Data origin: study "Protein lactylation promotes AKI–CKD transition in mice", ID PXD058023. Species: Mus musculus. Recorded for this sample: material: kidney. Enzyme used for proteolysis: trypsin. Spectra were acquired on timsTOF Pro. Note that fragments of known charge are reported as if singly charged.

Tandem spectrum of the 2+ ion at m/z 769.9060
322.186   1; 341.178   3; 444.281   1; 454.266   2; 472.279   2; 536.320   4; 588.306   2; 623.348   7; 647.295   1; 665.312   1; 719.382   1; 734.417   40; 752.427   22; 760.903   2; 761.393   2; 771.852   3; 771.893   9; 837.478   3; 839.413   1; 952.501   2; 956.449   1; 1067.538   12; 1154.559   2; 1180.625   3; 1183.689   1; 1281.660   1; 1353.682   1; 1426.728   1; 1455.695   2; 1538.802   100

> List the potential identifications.
IGSTIDDTISK(hib)FR, probable, 90%

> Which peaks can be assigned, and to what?
y2	322.186
y3	536.320
y4	623.348
y6	837.478
y7	952.501
y8	1067.538
y9	1180.625
y10	1281.660
b5	472.279
b4-18	341.178
b5-18	454.266
a5	444.281
parent-18^2	760.903
parent-17^2	761.393
parent	1538.802

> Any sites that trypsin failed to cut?
The peptide contains none.

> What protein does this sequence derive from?
Clathrin interactor 1 (Clint1, Q99KN9), residues 216 to 228.